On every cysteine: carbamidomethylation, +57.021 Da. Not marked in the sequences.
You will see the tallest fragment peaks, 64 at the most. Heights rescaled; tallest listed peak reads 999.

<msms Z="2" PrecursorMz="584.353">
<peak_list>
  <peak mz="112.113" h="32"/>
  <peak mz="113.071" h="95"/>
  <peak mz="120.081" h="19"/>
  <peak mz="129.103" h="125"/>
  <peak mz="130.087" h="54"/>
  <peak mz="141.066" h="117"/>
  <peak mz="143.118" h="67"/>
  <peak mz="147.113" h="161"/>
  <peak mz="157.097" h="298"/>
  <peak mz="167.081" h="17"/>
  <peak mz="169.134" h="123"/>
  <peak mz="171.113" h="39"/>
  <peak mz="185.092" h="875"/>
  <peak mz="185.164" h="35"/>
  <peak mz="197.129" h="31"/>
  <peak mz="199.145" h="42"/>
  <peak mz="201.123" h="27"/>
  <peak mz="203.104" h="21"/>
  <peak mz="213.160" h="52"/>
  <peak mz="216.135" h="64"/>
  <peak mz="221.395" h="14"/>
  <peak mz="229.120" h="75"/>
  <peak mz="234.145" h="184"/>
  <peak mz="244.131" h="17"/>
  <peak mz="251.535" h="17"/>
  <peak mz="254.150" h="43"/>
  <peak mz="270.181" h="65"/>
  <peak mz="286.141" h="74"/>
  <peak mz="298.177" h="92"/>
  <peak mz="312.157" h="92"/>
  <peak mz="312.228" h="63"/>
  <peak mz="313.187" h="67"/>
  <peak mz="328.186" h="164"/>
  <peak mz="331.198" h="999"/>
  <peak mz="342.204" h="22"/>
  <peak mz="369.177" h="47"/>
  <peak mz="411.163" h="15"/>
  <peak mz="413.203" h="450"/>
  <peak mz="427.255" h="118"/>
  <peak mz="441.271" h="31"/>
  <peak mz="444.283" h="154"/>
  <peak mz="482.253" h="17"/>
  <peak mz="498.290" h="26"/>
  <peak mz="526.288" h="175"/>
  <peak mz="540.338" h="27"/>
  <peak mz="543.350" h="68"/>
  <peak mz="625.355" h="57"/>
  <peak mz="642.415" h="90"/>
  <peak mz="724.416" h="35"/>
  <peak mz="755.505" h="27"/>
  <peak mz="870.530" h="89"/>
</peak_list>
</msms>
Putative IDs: {"(+26.02)-TGLDLVVIPSK": 0.90}
Theoretical neutral mass: 1166.6911 Da | Share of listed intensity explained: 87% | Backbone bonds with an ion: 9 of 10 | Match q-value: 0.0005 | Order taken from the database: T1-G2
What each peak is: 129.103 = y1-H2O+ | 130.087 = y1-NH3+ | 143.118 = int GL-CO | 147.113 = y1+ | 157.097 = a2+ | 167.081 = b2-H2O+ | 171.113 = int GL | 185.092 = b2+ | 185.164 = int LV-CO | 199.145 = int VV | 201.123 = int LD-CO | 213.160 = int LV | 216.135 = y2-H2O+ | 229.120 = int LD | 234.145 = y2+ | 270.181 = a3+ | 286.141 = int GLD | 298.177 = b3+ | 312.228 = int LVV | 313.187 = y3-H2O+ | 328.186 = int DLV | 331.198 = y3+ | 342.204 = int LDL | 413.203 = b4+ | 427.255 = y4-NH3+ | 441.271 = int LDLV | 444.283 = y4+ | 498.290 = a5+ | 526.288 = b5+ | 543.350 = y5+ | 625.355 = b6+ | 642.415 = y6+ | 755.505 = y7+ | 870.530 = y8+

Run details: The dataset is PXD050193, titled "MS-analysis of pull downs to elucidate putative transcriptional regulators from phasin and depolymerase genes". The biological source of the sample is Cupriavidus necator H16. Recorded for this sample: strain: Re2058/pCB113 (derived from H16); material: promoter pull-down eluate from crude protein extract; medium: mineral salts medium with canola oil and urea; treatment: promoter DNA pull-down. The protease used was trypsin. For these measurements the instrument was Q Exactive HF. Where isotope peaks gave a fragment's charge, it was converted to its singly charged m/z.